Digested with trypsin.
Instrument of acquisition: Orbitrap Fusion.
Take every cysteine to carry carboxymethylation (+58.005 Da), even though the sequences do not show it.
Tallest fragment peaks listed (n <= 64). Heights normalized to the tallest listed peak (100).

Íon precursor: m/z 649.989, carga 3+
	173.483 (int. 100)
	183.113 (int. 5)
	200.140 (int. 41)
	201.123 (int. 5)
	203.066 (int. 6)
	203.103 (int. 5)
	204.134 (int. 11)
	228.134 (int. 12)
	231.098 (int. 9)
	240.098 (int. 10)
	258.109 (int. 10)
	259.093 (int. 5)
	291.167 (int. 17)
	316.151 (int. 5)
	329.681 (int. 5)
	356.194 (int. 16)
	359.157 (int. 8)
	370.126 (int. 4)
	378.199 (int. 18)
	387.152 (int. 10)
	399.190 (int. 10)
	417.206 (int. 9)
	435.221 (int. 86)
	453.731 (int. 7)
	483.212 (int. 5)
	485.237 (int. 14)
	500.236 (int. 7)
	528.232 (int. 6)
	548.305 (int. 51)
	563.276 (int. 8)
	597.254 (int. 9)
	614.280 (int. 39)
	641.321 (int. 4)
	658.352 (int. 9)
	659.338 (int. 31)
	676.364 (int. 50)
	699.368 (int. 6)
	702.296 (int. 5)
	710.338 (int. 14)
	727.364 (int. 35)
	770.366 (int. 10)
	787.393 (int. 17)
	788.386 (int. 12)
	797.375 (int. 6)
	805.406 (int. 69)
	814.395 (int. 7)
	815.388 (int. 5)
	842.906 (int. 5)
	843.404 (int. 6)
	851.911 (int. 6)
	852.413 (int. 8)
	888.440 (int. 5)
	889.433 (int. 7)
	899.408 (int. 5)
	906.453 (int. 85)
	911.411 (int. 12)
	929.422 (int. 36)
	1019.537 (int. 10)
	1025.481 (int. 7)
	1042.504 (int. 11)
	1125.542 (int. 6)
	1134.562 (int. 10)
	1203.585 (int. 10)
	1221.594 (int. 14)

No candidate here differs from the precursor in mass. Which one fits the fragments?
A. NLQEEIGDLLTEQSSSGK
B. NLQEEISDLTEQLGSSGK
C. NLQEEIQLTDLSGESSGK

The answer is B. Matches among the b and y ions: 10 for A, 20 for B and 9 for C.

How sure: 0.99
Matched peaks: y5 435.22, y9 906.45, y8 805.41, y6 548.31, y7 676.36, a2 200.14, b5 614.28, b8 929.42, b6 727.36, y7-NH3 659.34, y4 378.20, y8-H2O 787.39, y3 291.17, b3 356.19, y12 1221.59, b4 485.24, b6-NH3 710.34, b2 228.13, y8-NH3 788.39, b8-H2O 911.41, y2 204.13, b9 1042.50, y11 1134.56, internal QE-H2O 240.10, internal QEE 387.15, internal QE 258.11, y10 1019.54, y12-H2O 1203.59, internal TE 231.10, b5-NH3 597.25, y5-H2O 417.21, y7-H2O 658.35, y16-H2O^2+ 13C 852.41, internal TEQ 359.16, b9-NH3 1025.48, y9-NH3 889.43, y9^2+ 453.73, internal LQEE 500.24, b7 814.40, b10-H2O 1125.54, y16-H2O^2+ 851.91, internal SD 203.07, b7-NH3 797.38, a6 699.37, y9-H2O 888.44, internal IS 201.12, internal TE-CO 203.10, y7-H2O^2+ 329.68, internal ISD 316.15, internal EE 259.09, internal IS-H2O 183.11